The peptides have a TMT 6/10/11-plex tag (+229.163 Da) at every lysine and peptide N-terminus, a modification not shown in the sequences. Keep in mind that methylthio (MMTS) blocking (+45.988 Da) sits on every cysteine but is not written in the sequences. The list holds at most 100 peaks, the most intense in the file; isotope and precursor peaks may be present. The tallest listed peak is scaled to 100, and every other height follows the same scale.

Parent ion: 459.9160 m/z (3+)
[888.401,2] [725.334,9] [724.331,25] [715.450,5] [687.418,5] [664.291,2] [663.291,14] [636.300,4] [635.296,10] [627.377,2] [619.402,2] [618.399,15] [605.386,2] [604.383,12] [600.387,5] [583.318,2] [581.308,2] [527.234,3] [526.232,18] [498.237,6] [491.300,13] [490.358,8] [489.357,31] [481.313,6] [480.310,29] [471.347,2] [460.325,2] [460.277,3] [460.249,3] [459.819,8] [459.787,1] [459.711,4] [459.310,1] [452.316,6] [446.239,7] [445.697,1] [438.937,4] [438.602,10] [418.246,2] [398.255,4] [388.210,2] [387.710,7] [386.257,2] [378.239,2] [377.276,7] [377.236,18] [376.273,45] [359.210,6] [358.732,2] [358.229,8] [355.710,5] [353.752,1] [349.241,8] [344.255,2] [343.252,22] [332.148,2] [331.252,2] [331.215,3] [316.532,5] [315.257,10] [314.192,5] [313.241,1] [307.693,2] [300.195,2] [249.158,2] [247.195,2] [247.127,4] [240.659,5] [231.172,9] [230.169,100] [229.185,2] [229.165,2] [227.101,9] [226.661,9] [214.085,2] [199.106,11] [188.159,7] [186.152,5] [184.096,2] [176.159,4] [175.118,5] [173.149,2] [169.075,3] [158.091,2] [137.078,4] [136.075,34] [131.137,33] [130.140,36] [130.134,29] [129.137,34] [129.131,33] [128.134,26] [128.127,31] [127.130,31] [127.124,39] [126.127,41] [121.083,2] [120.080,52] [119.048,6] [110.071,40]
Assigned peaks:
376.273,y1 +K
489.357,y2 +L
618.399,y3 +E
715.450,y4 +P
358.229,y4++
377.236,b1 +F
526.232,b2 +C
663.291,b3 +H
332.148,b3++
471.347,y2-H2O
600.387,y3-H2O
418.246,y5-NH3++
349.241,a1
498.237,a2
635.296,a3
110.071,imm H
120.080,imm F
230.169,intact tag
126.127,reporter ion
127.124,reporter ion
127.130,reporter ion
128.127,reporter ion
128.134,reporter ion
129.131,reporter ion
129.137,reporter ion
130.134,reporter ion
130.140,reporter ion
131.137,reporter ion
121.083,imm F 13C
231.172,intact tag 13C
358.732,y4++ 13C
377.276,y1 13C
378.239,b1 13C
490.358,y2 13C
527.234,b2 13C
619.402,y3 13C
636.300,a3 13C
664.291,b3 13C
Best candidate: FCHPELK (secure)
PTMs: only the fixed ones; Molecular formula: C57[13C]8H102N12[15N]2O14S2; Precursor error: -6.4 ppm; Share of listed intensity explained: 68%; Precursor neutral mass: 1376.726 Da

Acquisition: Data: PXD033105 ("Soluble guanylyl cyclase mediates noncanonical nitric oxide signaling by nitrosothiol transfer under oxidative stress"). The study covers Mus musculus and Rattus norvegicus. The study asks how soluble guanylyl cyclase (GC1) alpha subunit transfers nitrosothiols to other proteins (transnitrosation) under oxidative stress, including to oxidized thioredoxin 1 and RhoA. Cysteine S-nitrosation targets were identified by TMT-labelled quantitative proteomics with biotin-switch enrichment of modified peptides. Peptides were generated by digestion with trypsin. Source instrument: Q Exactive HF.